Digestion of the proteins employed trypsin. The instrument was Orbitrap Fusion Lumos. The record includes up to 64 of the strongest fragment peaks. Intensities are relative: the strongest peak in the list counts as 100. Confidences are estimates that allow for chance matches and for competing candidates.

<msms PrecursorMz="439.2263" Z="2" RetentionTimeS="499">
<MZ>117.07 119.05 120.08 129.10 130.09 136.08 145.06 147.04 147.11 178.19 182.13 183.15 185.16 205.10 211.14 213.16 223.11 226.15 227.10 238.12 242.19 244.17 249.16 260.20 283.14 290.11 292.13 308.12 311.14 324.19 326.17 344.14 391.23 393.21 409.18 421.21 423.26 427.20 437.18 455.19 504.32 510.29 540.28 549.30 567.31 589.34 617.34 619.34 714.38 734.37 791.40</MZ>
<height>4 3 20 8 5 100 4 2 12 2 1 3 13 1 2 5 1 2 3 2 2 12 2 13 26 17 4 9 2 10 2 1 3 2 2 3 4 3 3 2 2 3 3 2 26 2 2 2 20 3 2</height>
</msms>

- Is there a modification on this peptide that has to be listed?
  No.

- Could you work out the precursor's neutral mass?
  It is 876.438 Da, since (m/z − 1.00728) × 2 gives that value.

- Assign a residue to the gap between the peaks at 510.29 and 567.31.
  The step is 57.02; glycine (G) has residue mass 57.02 and matches it.

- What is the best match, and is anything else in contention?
  YFGSYLK
Confidence in the match: 99%
Competing matches: nothing close

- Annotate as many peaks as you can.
  117.07 is internal-GS-CO; 120.08 is immonium F; 129.10 is y1-H2O; 130.09 is y1-NH3; 136.08 is immonium Y; 145.06 is internal-GS; 147.11 is y1; 205.10 is internal-FG; 242.19 is y2-H2O; 260.20 is y2; 283.14 is a2; 290.11 is internal-GSY-H2O; 292.13 is internal-FGS; 308.12 is internal-GSY; 311.14 is b2; 421.21 is internal-GSYL; 423.26 is y3; 427.20 is a4; 437.18 is b4-H2O; 455.19 is b4; 510.29 is y4; 549.30 is y5-H2O; 567.31 is y5; 714.38 is y6

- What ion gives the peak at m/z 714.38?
  For m/z 714.38, the assignment is y6: the last 6 residues (FGSYLK), charge 1+.

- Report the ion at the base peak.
  m/z 136.08: immonium Y, the immonium ion of tyrosine.

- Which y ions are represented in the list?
  y1, y2, y3, y4, y5 and y6.

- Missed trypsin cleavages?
  Missed sites: 0.